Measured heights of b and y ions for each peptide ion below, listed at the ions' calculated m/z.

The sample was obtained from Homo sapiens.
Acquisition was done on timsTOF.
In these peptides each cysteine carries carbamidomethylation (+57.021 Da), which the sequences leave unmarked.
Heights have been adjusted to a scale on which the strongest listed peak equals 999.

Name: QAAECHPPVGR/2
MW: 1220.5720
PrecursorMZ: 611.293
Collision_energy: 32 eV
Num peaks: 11
271.140 266 b3
400.183 274 b4
428.262 387 y4
525.314 999 y5
560.213 347 b5
662.373 338 y6
697.272 378 b6
822.404 175 y7
951.447 315 y8
1022.484 266 y9
1093.521 279 y10

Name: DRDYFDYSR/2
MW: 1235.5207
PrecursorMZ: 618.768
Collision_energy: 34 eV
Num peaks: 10
387.162 115 b3
425.214 999 y3
540.241 349 y4
550.226 80 b4
687.310 143 y5
697.294 224 b5
812.321 527 b6
850.373 283 y6
965.400 150 y7
1062.416 115 b8

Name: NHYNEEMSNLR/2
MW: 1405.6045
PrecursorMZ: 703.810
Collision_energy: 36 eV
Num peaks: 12
252.109 999 b2
288.203 532 y2
402.246 724 y3
415.172 724 b3
620.318 339 y5
658.258 348 b5
749.361 926 y6
787.301 110 b6
878.404 412 y7
918.341 641 b7
992.447 935 y8
1155.510 339 y9

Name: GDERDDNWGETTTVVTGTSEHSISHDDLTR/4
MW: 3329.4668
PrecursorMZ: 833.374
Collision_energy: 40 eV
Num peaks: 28
389.251 785 y3
422.201 221 y7++
494.691 528 b8++
522.259 78 y9++
573.226 471 b5
587.723 663 b10++
590.789 485 y10++
638.247 557 b11++
655.310 171 y11++
688.253 400 b6
749.350 350 y13++
756.363 357 y6
777.861 899 y14++
802.296 357 b7
828.385 635 y15++
838.363 614 b15++
843.396 193 y7
877.919 485 y16++
888.887 542 b16++
927.453 578 y17++
977.977 64 y18++
1028.501 507 y19++
1045.397 71 b9
1079.025 293 y20++
1143.546 999 y21++
1174.440 407 b10
1180.571 293 y10
1376.535 214 b12

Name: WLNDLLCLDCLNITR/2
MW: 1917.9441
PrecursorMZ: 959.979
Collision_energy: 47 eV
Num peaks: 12
300.171 565 b2
414.214 801 b3
503.294 481 y4
529.241 509 b4
642.325 85 b5
755.409 999 b6
776.408 622 y6
891.435 349 y7
1004.519 584 y8
1164.550 839 y9
1277.634 236 y10
1619.788 94 y13

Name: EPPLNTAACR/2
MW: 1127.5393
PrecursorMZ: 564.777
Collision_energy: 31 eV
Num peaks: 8
324.155 339 b3
335.150 296 y2
406.187 345 y3
477.224 271 y4
578.271 598 y5
692.314 999 y6
805.398 395 y7
902.451 345 y8

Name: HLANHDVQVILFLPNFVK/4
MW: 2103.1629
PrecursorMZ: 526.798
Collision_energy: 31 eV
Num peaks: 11
251.150 345 b2
344.662 480 b6++
394.196 405 b7++
458.225 340 b8++
507.293 375 y4
507.759 999 b9++
564.301 649 b10++
573.289 380 b5
604.345 639 y5
787.385 150 b7
1014.512 450 b9

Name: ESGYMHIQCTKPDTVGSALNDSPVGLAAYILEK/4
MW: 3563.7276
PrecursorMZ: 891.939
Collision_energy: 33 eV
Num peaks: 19
276.155 680 y2
389.239 456 y3
502.324 525 y4
587.348 766 y11++
630.864 612 y12++
665.387 198 y5
736.424 396 y6
745.398 603 y14++
807.461 749 y7
874.393 379 b15++
920.545 904 y8
977.567 327 y9
981.938 465 b18++
1038.480 413 b19++
1095.501 689 b20++
1153.015 999 b21++
1173.688 603 y11
1196.531 560 b22++
1450.681 77 b28++

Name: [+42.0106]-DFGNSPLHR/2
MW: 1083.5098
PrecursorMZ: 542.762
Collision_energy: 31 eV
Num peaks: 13
305.113 277 b2
312.178 115 y2
362.135 244 b3
425.262 107 y3
476.178 192 b4
522.315 706 y4
563.210 250 b5
609.347 719 y5
660.262 226 b6
723.390 347 y6
773.346 89 b7
780.411 999 y7
910.405 119 b8

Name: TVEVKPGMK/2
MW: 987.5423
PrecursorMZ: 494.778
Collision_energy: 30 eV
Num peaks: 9
330.166 251 b3
335.175 224 y3
429.234 255 b4
432.228 999 y4
560.323 362 y5
659.391 527 y6
788.433 847 y7
842.444 279 b8
887.502 234 y8

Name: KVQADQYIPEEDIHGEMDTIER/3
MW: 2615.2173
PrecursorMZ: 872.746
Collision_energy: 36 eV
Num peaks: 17
473.753 558 b8++
518.293 416 y4
542.293 250 b5
544.245 516 y9++
600.788 999 y10++
722.822 358 y12++
764.361 183 y6
765.378 516 b13++
833.415 333 b7
835.870 566 y14++
892.412 724 y15++
926.939 691 b16++
946.499 100 b8
950.425 458 y8
992.459 891 b17++
1244.568 599 y21++
1416.664 458 b12

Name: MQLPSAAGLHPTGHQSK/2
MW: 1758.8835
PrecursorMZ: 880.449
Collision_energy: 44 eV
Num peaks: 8
260.106 762 b2
373.190 381 b3
628.312 158 b6
699.349 618 b7
754.384 723 y7
1006.514 999 b10
1061.549 118 y10
1387.708 683 y14